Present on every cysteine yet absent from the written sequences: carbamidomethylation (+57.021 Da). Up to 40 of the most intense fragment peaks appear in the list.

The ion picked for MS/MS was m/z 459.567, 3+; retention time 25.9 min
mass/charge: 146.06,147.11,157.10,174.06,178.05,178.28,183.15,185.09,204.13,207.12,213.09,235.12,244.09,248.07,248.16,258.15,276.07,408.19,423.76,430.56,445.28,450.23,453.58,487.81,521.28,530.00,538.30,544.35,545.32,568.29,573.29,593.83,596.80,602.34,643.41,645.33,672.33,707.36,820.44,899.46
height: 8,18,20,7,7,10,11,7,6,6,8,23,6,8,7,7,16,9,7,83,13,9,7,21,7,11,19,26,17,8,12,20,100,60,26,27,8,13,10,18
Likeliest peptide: SPGDRLTEICTK
Conf.: 99%
Modifications: only the fixed ones; Chemical formula: C56H97N17O21S; Monoisotopic mass: 1375.6766 Da; Protein: Mediator of RNA polymerase II transcription subunit 16 (MED16, Q9Y2X0); Position in protein: 575-586; Organism: Homo sapiens; Precursor neutral mass: 1375.679 Da; Order not shown by the fragments: D4-E8
Fragment matches: {"147.11": "y1", "157.10": "a2", "185.09": "b2", "248.16": "y2", "408.19": "y3", "430.56": "y11+++", "521.28": "y4", "568.29": "y9++", "596.80": "y10++", "645.33": "y11++"}

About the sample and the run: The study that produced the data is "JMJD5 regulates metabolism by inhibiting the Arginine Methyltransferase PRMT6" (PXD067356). Species in the dataset: Homo sapiens and Mus musculus. The enzyme used for digestion was trypsin. Spectra were acquired by HCD fragmentation; the instrument was Orbitrap Fusion Lumos.